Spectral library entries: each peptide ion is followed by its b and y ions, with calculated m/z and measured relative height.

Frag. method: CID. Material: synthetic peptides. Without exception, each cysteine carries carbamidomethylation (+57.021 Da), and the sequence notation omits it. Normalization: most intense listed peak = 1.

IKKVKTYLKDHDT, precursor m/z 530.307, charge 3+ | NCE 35
235.092	0.04 = y(2)
235.178	0.04 = b(4)²⁺
242.186	0.13 = b(2)
244.093	0.01 = y(4)²⁺
299.226	0.06 = b(5)²⁺
308.140	0.01 = y(5)²⁺
349.750	0.02 = b(6)²⁺
364.682	0.01 = y(6)²⁺
370.281	0.02 = b(3)
372.151	0.06 = y(3)
431.281	0.08 = b(7)²⁺
446.214	0.04 = y(7)²⁺
469.350	0.06 = b(4)
487.178	0.10 = y(4)
487.823	0.16 = b(8)²⁺
496.738	0.84 = y(8)²⁺
551.871	0.05 = b(9)²⁺
560.785	0.05 = y(9)²⁺
597.445	0.08 = b(5)
609.384	0.10 = b(10)²⁺
610.320	0.27 = y(10)²⁺
615.273	0.40 = y(5)
674.367	1.00 = y(11)²⁺
677.914	0.20 = b(11)²⁺
698.492	0.01 = b(6)
728.357	0.08 = y(6)
735.427	0.13 = b(12)²⁺
738.414	0.30 = y(12)²⁺
861.556	0.04 = b(7)
891.421	0.04 = y(7)
974.640	0.03 = b(8)
992.468	0.04 = y(8)
1102.735	0.01 = b(9)
1120.563	0.02 = y(9)
1217.762	0.01 = b(10)
1219.632	0.01 = y(10)

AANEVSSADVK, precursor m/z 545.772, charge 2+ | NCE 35
246.181	0.09 = y(2)
257.124	0.04 = b(3)
353.193	0.01 = y(7)²⁺
361.208	0.09 = y(3)
386.167	0.22 = b(4)
417.714	0.01 = y(8)²⁺
432.245	0.06 = y(4)
474.735	0.52 = y(9)²⁺
485.235	0.46 = b(5)
510.254	0.04 = y(10)²⁺
519.277	0.20 = y(5)
572.267	0.08 = b(6)
606.309	1.00 = y(6)
659.299	0.02 = b(7)
705.378	0.57 = y(7)
730.337	0.04 = b(8)
834.420	0.14 = y(8)
845.364	0.12 = b(9)
944.432	0.09 = b(10)
948.463	0.14 = y(9)
1019.500	0.01 = y(10)

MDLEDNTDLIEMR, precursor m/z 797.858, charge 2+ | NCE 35
247.075	0.01 = b(2)
306.159	0.06 = y(2)
360.159	0.04 = b(3)
435.202	0.23 = y(3)
439.226	0.01 = y(7)²⁺
489.201	0.04 = b(4)
496.247	0.08 = y(8)²⁺
548.286	0.15 = y(4)
604.228	0.07 = b(5)
618.282	0.02 = y(10)²⁺
661.370	0.08 = y(5)
674.824	0.13 = y(11)²⁺
718.271	0.04 = b(6)
732.338	0.02 = y(12)²⁺
776.397	1.00 = y(6)
819.319	0.05 = b(7)
877.445	0.07 = y(7)
934.346	0.04 = b(8)
991.488	0.11 = y(8)
1047.430	0.06 = b(9)
1106.515	0.18 = y(9)
1160.514	0.11 = b(10)
1235.557	0.12 = y(10)
1289.557	0.03 = b(11)
1348.641	0.02 = y(11)
1420.597	0.04 = b(12)
1463.668	0.01 = y(12)

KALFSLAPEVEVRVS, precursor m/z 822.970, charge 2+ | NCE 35
313.223	0.02 = b(3)
361.219	0.02 = y(3)
366.226	0.01 = b(7)²⁺
409.224	0.01 = y(7)²⁺
457.751	0.01 = y(8)²⁺
460.288	0.18 = y(4)
460.292	0.18 = b(4)
479.274	0.01 = b(9)²⁺
493.269	0.01 = y(9)²⁺
547.324	0.04 = b(5)
589.330	0.06 = y(5)
593.327	0.01 = y(11)²⁺
593.329	0.01 = b(11)²⁺
660.408	0.15 = b(6)
666.862	0.01 = y(12)²⁺
688.399	0.08 = y(6)
720.914	0.11 = b(13)²⁺
723.404	0.01 = y(13)²⁺
731.445	0.39 = b(7)
758.922	0.01 = y(14)²⁺
770.448	0.17 = b(14)²⁺
817.441	0.01 = y(7)
828.498	0.01 = b(8)
914.494	1.00 = y(8)
957.540	0.03 = b(9)
985.531	0.48 = y(9)
1056.609	0.04 = b(10)
1098.615	0.14 = y(10)
1185.647	0.30 = y(11)
1185.651	0.30 = b(11)
1284.720	0.02 = b(12)
1332.716	0.10 = y(12)
1440.821	0.01 = b(13)
1445.800	0.04 = y(13)
1516.837	0.03 = y(14)

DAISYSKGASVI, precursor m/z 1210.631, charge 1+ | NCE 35
550.251	0.02 = b(5)
574.356	0.16 = y(6)
637.283	0.10 = b(6)
661.388	0.21 = y(7)
765.378	0.06 = b(7)
822.399	0.17 = b(8)
824.451	0.13 = y(8)
893.436	0.77 = b(9)
911.483	0.26 = y(9)
980.468	0.27 = b(10)
1024.567	0.06 = y(10)
1079.537	1.00 = b(11)
1095.604	0.38 = y(11)

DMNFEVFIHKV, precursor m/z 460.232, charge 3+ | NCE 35
192.124	0.01 = y(3)²⁺
246.181	0.08 = y(2)
247.075	0.26 = b(2)
248.666	0.01 = y(4)²⁺
322.200	0.05 = y(5)²⁺
361.118	0.05 = b(3)
371.734	0.07 = y(6)²⁺
383.240	0.03 = y(3)
436.255	0.10 = y(7)²⁺
496.324	0.06 = y(4)
508.186	0.03 = b(4)
509.790	0.27 = y(8)²⁺
566.811	1.00 = y(9)²⁺
567.258	0.91 = b(9)²⁺
631.305	0.07 = b(10)²⁺
632.331	0.07 = y(10)²⁺
643.393	0.03 = y(5)
736.297	0.01 = b(6)
742.461	0.01 = y(6)
871.504	0.01 = y(7)
883.365	0.01 = b(7)
996.450	0.01 = b(8)
1018.572	0.01 = y(8)

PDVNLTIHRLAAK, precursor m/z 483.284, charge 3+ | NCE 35
147.113	0.01 = y(1)
213.087	0.13 = b(2)
218.150	0.02 = y(2)
279.690	0.01 = y(5)²⁺
289.187	0.01 = y(3)
312.155	0.04 = b(3)
348.219	0.03 = y(6)²⁺
402.271	0.02 = y(4)
404.761	0.05 = y(7)²⁺
426.198	0.03 = b(4)
455.285	0.14 = y(8)²⁺
511.827	0.09 = y(9)²⁺
523.791	0.03 = b(9)²⁺
539.282	0.03 = b(5)
558.372	0.04 = y(5)
568.849	0.17 = y(10)²⁺
580.333	0.03 = b(10)²⁺
615.851	0.15 = b(11)²⁺
618.383	0.53 = y(11)²⁺
640.330	0.02 = b(6)
651.370	0.18 = b(12)²⁺
675.896	1.00 = y(12)²⁺
695.431	0.05 = y(6)
753.414	0.01 = b(7)
808.515	0.01 = y(7)
890.473	0.01 = b(8)
909.563	0.01 = y(8)
1022.647	0.01 = y(9)

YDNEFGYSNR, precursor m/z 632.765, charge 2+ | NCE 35
175.119	0.01 = y(1)
279.098	0.10 = b(2)
289.162	0.05 = y(2)
298.643	0.01 = y(5)²⁺
372.177	0.01 = y(6)²⁺
376.194	0.48 = y(3)
393.140	0.07 = b(3)
436.698	0.01 = y(7)²⁺
522.183	0.29 = b(4)
539.257	0.22 = y(4)
551.233	0.01 = y(9)²⁺
596.279	1.00 = y(5)
669.251	0.22 = b(5)
726.273	0.06 = b(6)
743.347	0.84 = y(6)
872.390	0.29 = y(7)
889.336	0.06 = b(7)
976.368	0.02 = b(8)
986.433	0.21 = y(8)
1090.411	0.01 = b(9)
1101.460	0.04 = y(9)

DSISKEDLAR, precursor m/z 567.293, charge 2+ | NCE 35
175.119	0.07 = y(1)
203.066	0.03 = b(2)
246.156	0.04 = y(2)
266.142	0.01 = b(5)²⁺
302.158	0.01 = y(5)²⁺
316.150	0.04 = b(3)
359.240	0.38 = y(3)
366.206	0.06 = y(6)²⁺
388.177	0.01 = b(7)²⁺
403.182	0.10 = b(4)
409.722	0.38 = y(7)²⁺
444.719	0.01 = b(8)²⁺
466.264	0.25 = y(8)²⁺
474.267	0.21 = y(4)
480.238	0.01 = b(9)²⁺
509.780	1.00 = y(9)²⁺
531.277	0.04 = b(5)
603.310	0.67 = y(5)
660.320	0.08 = b(6)
731.405	0.40 = y(6)
775.347	0.28 = b(7)
818.437	0.93 = y(7)
888.431	0.03 = b(8)
931.521	0.05 = y(8)
959.468	0.04 = b(9)
1018.553	0.01 = y(9)